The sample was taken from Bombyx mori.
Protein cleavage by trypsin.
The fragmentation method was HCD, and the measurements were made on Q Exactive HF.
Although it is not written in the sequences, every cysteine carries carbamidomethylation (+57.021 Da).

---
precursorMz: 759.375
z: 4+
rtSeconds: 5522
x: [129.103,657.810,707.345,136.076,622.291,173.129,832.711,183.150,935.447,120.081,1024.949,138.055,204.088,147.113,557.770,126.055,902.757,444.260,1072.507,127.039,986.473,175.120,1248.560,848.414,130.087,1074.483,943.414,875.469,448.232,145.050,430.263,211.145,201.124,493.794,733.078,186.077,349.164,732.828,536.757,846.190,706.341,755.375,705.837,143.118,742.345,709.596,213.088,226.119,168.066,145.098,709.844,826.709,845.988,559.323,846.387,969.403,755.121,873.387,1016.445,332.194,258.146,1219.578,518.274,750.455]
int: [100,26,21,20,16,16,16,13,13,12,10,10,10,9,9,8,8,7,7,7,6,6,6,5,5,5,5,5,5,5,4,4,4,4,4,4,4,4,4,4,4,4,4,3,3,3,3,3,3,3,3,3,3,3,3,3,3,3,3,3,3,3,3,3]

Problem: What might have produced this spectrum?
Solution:
#1 SLKPIPGGHVYGESEYTFHSSSDINGQK	99%

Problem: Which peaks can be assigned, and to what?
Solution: 129.103 y1-H2O+ | 136.076 Y immonium | 173.129 a2+ | 832.711 y23+++ | 935.447 y9+ | 120.081 F immonium | 1024.949 y18++ | 147.113 y1+ | 902.757 y25+++ | 444.260 b9++ | 1072.507 y10+ | 1248.560 y23++ | 848.414 y8+ | 130.087 y1-NH3+ | 1074.483 y19++ | 943.414 y17++ | 448.232 PGGHV internal | 201.124 b2+ | 493.794 b10++ | 349.164 PGGH internal | 536.757 y10++ | 755.375 parent-NH3++++ isotope | 742.345 y13++ | 559.323 y5+ | 755.121 parent-NH3++++ | 1016.445 y18-NH3++ | 332.194 y3+ | 258.146 y2-NH3+ | 1219.578 y11+ | 750.455 b8+